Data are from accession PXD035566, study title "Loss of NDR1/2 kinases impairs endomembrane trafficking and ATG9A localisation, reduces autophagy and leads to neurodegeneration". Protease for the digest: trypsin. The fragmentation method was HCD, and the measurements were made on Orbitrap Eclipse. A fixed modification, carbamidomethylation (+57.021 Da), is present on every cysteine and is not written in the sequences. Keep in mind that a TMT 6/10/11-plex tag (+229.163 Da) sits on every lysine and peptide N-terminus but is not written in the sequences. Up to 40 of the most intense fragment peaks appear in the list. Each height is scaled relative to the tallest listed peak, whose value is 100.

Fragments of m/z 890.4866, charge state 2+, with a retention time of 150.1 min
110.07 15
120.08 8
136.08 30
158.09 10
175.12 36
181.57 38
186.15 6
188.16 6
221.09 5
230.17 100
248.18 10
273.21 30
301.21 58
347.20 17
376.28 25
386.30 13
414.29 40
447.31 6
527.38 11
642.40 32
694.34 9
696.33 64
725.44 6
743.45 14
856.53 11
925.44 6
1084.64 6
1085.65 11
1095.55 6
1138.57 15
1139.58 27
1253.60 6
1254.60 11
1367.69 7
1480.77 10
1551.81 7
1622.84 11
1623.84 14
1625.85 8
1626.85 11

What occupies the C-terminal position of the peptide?
Arginine [R].

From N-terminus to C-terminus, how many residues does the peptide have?
Peptide length = 14 residues.

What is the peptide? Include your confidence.
1) ALIDTLLDGYETAR [near certain]

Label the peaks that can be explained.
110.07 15 ?
120.08 8 ?
136.08 30 immonium Y
158.09 10 y1-NH3
175.12 36 y1
181.57 38 ?
186.15 6 ?
188.16 6 ?
221.09 5 internal-GY
230.17 100 intact tag
248.18 10 ?
273.21 30 a1
301.21 58 b1
347.20 17 y3
376.28 25 ?
386.30 13 a2
414.29 40 b2
447.31 6 ?
527.38 11 b3
642.40 32 b4
694.34 9 ?
696.33 64 y6
725.44 6 b5-H2O
743.45 14 b5
856.53 11 b6
925.44 6 ?
1084.64 6 b8
1085.65 11 ?
1095.55 6 ?
1138.57 15 y10
1139.58 27 ?
1253.60 6 y11
1254.60 11 ?
1367.69 7 ?
1480.77 10 ?
1551.81 7 ?
1622.84 11 ?
1623.84 14 ?
1625.85 8 ?
1626.85 11 ?

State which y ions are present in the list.
y1, y3, y6, y10 and y11.

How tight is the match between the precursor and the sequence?
Calculated m/z: 890.4881; error: -1.7 ppm.